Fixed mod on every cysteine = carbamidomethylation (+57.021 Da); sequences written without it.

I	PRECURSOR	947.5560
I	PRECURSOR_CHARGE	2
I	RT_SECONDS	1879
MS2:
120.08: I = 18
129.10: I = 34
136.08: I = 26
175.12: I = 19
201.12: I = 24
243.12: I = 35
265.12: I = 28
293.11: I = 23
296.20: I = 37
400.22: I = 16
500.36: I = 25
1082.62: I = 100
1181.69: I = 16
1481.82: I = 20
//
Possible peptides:
- LSLVGDKVPQELDVLLR (confidence 0.90)
Molecular formula: C85H148N22O26 | Backbone bonds with an ion: 6 of 16 | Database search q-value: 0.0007 | Neutral mass: 1893.097 Da
Peak annotations: 1082.62 = y9 | 296.20 = b3-H2O | 500.36 = y4 | 201.12 = b2 | 1481.82 = y13 | 175.12 = y1 | 1181.69 = y10 | 400.22 = int(VGDK)

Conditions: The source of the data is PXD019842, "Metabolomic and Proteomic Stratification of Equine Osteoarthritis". Sample from Equus caballus. The sample: material: synovial fluid; extract: ProteoMiner depleted. Proteins were proteolysed with trypsin. Tandem mass spectra were obtained on Q Exactive.